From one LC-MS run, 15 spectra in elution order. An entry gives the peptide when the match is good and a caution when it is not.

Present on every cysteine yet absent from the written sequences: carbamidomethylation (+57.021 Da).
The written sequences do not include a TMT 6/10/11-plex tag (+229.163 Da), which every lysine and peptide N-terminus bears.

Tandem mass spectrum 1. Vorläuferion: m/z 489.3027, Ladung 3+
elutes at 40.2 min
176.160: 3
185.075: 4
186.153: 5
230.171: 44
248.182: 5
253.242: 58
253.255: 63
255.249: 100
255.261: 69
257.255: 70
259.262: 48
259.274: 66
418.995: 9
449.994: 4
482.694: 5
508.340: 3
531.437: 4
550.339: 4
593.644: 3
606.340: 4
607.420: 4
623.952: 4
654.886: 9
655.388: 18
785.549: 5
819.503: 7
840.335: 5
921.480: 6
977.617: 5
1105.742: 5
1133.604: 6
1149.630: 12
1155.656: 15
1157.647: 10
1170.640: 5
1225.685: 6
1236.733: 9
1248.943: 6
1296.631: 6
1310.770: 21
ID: none found
Measured neutral mass: 1464.886 Da

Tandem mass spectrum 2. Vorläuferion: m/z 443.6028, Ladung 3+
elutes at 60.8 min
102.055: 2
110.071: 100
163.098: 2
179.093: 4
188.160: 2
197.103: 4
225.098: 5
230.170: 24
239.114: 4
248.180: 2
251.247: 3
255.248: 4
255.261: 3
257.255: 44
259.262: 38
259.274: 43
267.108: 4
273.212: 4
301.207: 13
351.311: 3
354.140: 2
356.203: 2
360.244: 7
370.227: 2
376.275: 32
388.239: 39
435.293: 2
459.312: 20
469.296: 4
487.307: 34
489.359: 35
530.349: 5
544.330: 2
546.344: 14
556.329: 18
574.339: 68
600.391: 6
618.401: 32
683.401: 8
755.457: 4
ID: ASVSHELK (prob. 0.99)
Calculated monoisotopic mass: 1327.7865 Da | Intensity explained: 74% | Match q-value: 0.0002 | Measured neutral mass: 1327.787 Da
Fragment annotation: 102.055: imm E | 110.071: imm H | 197.103: internal SH-CO | 225.098: internal SH | 230.170: intact tag | 239.114: internal HE-CO | 267.108: internal HE | 273.212: a(1) | 301.207: b(1) | 354.140: internal SHE | 356.203: b(5)++ | 360.244: a(2) | 370.227: b(2)-H2O | 376.275: y(1) | 388.239: b(2) | 459.312: a(3) | 469.296: b(3)-H2O | 487.307: b(3) | 489.359: y(2) | 546.344: a(4) | 556.329: b(4)-H2O | 574.339: b(4) | 600.391: y(3)-H2O | 618.401: y(3) | 755.457: y(4)

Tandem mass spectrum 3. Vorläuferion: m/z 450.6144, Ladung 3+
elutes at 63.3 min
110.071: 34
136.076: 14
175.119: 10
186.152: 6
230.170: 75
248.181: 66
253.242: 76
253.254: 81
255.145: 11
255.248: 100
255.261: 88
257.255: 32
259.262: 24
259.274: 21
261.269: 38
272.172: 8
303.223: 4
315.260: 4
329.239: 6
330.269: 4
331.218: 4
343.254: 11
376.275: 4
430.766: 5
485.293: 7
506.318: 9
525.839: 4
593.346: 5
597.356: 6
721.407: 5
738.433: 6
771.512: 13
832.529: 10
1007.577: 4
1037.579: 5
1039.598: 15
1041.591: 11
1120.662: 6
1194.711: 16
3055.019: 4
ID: LYSQKPR (prob. 0.90)
Calculated monoisotopic mass: 1348.8233 Da | Intensity explained: 18% | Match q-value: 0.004 | Measured neutral mass: 1348.821 Da
Fragment annotation: 136.076: imm Y | 175.119: y(1) | 230.170: intact tag | 255.145: y(2)-NH3 | 272.172: y(2) | 315.260: a(1) | 343.254: b(1) | 506.318: b(2) | 593.346: b(3) | 721.407: b(4) | 1007.577: y(6)

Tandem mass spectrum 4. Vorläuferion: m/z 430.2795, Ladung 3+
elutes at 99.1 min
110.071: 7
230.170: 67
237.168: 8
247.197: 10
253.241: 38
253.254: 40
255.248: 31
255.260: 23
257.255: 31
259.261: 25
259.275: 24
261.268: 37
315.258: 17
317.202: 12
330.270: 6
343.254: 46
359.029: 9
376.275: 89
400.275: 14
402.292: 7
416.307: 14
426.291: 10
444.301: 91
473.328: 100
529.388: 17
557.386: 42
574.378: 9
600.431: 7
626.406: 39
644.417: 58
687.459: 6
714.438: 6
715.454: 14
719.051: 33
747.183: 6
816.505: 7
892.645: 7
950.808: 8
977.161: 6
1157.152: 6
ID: LTISATPK (prob. 0.95)
Calculated monoisotopic mass: 1287.8168 Da | Intensity explained: 62% | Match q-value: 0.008 | Measured neutral mass: 1287.817 Da
Fragment annotation: 230.170: intact tag | 237.168: y(2)++ | 315.258: a(1) | 343.254: b(1) | 376.275: y(1) | 416.307: a(2) | 426.291: b(2)-H2O | 444.301: b(2) | 473.328: y(2) | 529.388: a(3) | 557.386: b(3) | 574.378: y(3) | 626.406: b(4)-H2O | 644.417: b(4) | 687.459: a(5) | 714.438: y(5)-H2O | 715.454: b(5) | 816.505: b(6)

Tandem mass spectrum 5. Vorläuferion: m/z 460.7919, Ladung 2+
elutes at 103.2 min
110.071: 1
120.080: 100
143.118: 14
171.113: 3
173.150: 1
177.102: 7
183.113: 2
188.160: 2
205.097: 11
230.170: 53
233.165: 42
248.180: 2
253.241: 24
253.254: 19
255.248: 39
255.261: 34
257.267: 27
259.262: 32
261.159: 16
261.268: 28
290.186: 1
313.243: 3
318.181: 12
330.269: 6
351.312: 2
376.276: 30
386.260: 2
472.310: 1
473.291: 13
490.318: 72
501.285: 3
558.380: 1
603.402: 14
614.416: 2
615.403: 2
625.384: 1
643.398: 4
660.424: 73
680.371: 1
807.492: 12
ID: no reliable match
Measured neutral mass: 919.569 Da

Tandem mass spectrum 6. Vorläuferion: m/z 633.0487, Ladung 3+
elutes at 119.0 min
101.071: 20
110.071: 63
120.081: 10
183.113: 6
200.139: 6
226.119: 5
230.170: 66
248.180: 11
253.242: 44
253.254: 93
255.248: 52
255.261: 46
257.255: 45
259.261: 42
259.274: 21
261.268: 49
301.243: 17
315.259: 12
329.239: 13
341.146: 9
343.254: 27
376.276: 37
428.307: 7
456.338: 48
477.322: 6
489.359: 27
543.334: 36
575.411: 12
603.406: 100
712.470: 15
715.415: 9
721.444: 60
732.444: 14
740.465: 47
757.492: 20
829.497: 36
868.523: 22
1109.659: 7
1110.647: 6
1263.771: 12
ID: ILFHQVTPQDIK (prob. 0.99)
Calculated monoisotopic mass: 1896.1239 Da | Intensity explained: 49% | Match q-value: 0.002 | Measured neutral mass: 1896.124 Da
Fragment annotation: 101.071: imm Q | 110.071: imm H | 120.081: imm F | 230.170: intact tag | 315.259: a(1) | 341.146: internal PQD | 343.254: b(1) | 376.276: y(1) | 456.338: b(2) | 489.359: y(2) | 575.411: a(3) | 603.406: b(3) | 712.470: a(4) | 715.415: y(4)-NH3 | 732.444: y(4) | 740.465: b(4) | 829.497: y(5) | 868.523: b(5)

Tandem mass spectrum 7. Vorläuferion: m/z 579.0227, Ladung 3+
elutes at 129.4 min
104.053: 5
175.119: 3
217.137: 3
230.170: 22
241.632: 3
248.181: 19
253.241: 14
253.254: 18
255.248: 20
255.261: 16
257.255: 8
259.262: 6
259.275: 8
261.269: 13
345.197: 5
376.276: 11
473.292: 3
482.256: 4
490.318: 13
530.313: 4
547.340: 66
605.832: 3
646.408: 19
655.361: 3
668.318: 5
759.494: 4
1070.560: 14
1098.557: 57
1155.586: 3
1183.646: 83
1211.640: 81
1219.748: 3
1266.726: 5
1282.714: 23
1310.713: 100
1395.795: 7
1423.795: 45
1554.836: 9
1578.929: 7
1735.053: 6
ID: VDKVTAFIVER (prob. 0.30)
Measured neutral mass: 1734.046 Da
Fragment annotation: 175.119: y(1) | 230.170: intact tag | 646.408: y(9)++ | 1219.748: b(7) | 1735.053: p

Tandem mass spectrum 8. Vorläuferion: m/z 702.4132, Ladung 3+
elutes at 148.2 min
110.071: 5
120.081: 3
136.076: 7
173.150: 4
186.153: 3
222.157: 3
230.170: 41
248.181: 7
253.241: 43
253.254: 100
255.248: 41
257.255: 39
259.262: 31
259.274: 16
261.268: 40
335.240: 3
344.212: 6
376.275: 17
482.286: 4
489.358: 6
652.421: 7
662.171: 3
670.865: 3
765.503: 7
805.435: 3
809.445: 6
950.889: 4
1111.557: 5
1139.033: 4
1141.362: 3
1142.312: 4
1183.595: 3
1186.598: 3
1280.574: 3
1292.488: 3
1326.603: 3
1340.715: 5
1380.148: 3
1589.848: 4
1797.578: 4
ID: NFKDYVDLYIK (prob. 0.90)
Calculated monoisotopic mass: 2104.2177 Da | Intensity explained: 21% | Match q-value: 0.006 | Measured neutral mass: 2104.218 Da
Fragment annotation: 120.081: imm F | 136.076: imm Y | 230.170: intact tag | 344.212: b(1) | 376.275: y(1) | 482.286: b(4)++ | 489.358: y(2) | 652.421: y(3) | 670.865: b(7)++ | 765.503: y(4) | 1340.715: b(7)

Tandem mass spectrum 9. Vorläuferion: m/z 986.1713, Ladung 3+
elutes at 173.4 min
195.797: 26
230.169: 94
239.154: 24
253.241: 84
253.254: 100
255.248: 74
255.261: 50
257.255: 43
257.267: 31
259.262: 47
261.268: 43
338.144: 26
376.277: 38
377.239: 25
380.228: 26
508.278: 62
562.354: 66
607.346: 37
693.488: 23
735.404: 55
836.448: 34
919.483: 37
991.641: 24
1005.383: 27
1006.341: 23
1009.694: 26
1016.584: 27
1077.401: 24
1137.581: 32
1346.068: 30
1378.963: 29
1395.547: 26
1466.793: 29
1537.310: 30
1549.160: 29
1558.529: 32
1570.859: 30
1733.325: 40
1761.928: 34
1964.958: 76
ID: FMVQTM[Oxidation]FAPDGPIESQEQLWK (prob. 0.90)
Calculated monoisotopic mass: 2955.4916 Da | Intensity explained: 28% | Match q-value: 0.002 | Measured neutral mass: 2955.492 Da
Fragment annotation: 230.169: intact tag | 376.277: y(1) | 377.239: b(1) | 508.278: b(2) | 562.354: y(2) | 607.346: b(3) | 735.404: b(4) | 836.448: b(5) | 919.483: b(6)-CH4SO

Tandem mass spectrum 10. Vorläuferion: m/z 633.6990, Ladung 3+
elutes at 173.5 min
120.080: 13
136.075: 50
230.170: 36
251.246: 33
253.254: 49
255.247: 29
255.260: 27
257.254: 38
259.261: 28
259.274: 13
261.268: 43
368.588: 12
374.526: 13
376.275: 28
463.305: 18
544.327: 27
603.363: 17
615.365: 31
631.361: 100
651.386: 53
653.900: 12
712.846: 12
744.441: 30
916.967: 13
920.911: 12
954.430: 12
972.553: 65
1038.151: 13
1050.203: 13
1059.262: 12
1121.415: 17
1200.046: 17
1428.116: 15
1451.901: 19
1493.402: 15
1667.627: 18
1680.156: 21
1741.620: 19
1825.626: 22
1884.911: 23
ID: SINSILDYISTSK (prob. 0.95)
Calculated monoisotopic mass: 1898.0766 Da | Intensity explained: 41% | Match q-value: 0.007 | Measured neutral mass: 1898.075 Da
Fragment annotation: 136.075: imm Y | 230.170: intact tag | 376.275: y(1) | 463.305: y(2) | 544.327: b(3) | 603.363: a(4) | 631.361: b(4) | 651.386: y(4) | 744.441: b(5) | 972.553: b(7)

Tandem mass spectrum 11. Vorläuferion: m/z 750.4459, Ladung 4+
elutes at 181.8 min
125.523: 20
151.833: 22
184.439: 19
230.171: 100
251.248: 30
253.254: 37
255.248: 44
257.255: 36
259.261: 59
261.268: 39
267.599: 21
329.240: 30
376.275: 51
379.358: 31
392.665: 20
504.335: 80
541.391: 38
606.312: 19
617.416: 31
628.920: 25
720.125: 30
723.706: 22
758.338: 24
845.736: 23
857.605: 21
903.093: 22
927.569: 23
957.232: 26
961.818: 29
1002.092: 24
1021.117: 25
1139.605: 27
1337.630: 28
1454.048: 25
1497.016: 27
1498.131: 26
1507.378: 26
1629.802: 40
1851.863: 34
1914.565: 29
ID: VLVIGSEKPWVEACLIEIGAK (prob. 0.70) or VLVIGSEKPWVEACLLEIGAK (prob. 0.15)
Measured neutral mass: 2997.754 Da
Fragment annotation (best match): 230.171: intact tag | 329.240: b(1) | 376.275: y(1) | 504.335: y(3) | 541.391: b(3) | 617.416: y(4) | 927.569: b(7)

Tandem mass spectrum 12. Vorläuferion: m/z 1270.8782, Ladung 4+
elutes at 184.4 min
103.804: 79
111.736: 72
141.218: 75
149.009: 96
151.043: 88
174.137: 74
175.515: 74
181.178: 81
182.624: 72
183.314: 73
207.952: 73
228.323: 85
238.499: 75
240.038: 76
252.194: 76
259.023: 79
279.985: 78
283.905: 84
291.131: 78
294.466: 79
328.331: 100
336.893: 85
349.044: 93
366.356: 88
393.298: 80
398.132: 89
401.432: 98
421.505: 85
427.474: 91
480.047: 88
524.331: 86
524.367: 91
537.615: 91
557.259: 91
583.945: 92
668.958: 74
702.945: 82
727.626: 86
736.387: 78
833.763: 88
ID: unassigned
Measured neutral mass: 5079.484 Da

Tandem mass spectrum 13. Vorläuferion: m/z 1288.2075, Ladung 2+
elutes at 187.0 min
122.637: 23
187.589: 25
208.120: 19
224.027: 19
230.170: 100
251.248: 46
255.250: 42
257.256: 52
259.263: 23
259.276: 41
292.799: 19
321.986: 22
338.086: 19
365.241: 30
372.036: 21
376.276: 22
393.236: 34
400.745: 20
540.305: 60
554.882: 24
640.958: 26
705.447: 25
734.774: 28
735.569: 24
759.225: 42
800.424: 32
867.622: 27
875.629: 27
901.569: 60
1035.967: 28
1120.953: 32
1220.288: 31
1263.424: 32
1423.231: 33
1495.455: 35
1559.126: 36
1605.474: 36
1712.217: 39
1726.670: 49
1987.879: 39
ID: YFPYLNQDGYLAPVVMVK (prob. 0.90)
Calculated monoisotopic mass: 2574.3962 Da | Intensity explained: 27% | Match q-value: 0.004 | Measured neutral mass: 2574.400 Da
Fragment annotation: 230.170: intact tag | 365.241: a(1) | 376.276: y(1) | 393.236: b(1) | 540.305: b(2) | 705.447: y(4) | 800.424: b(4) | 901.569: y(6)

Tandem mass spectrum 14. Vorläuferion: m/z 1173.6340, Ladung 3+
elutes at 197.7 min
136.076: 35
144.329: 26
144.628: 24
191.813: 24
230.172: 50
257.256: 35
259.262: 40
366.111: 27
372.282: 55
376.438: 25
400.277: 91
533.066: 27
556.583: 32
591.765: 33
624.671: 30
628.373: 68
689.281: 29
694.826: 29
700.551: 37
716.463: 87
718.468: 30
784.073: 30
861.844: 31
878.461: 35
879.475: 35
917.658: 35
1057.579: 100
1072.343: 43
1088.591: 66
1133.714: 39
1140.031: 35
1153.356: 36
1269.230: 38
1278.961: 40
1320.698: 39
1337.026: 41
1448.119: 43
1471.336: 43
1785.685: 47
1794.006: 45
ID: GIPMYSPLYAASEGLLGVNIWPEDKPSR (prob. 0.60)
Measured neutral mass: 3517.880 Da
Fragment annotation: 136.076: imm Y | 230.172: intact tag | 372.282: a(2) | 400.277: b(2) | 628.373: b(4) | 716.463: y(4) | 878.461: b(6) | 1057.579: y(7) | 1088.591: b(8)

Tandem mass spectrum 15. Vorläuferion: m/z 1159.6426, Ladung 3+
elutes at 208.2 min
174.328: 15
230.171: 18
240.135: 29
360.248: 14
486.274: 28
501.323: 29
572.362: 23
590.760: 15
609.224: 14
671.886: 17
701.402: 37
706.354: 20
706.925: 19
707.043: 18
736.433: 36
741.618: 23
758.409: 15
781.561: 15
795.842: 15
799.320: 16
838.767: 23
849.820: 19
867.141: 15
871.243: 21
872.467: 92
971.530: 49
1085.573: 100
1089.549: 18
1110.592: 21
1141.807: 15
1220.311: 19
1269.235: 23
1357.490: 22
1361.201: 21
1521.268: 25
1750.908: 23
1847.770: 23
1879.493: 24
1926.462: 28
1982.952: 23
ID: SALAEGNVNPAAVGGVVIGNVLHSAVDTIYIAR (prob. 0.60)
Measured neutral mass: 3475.906 Da
Fragment annotation: 230.171: intact tag | 240.135: internal PAA | 360.248: a(2) | 501.323: b(3) | 572.362: b(4) | 701.402: b(5) | 736.433: y(6) | 872.467: b(7) | 971.530: b(8) | 1085.573: b(9)

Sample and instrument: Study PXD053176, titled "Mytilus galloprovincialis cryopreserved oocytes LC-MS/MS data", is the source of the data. The analysed material came from Mytilus galloprovincialis. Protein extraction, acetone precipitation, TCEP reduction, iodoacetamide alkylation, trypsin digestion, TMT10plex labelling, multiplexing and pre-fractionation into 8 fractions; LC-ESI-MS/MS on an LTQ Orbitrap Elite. Recorded for this sample: material: oocytes; multiplexed conditions: seawater control, DMSO 1.5 M, ethylene glycol 1.5 M, each cryoprotectant with flash freezing or monitored slow freezing; fraction: 7. Peptides were produced with trypsin as the protease. The instrument in this experiment was LTQ Orbitrap Elite.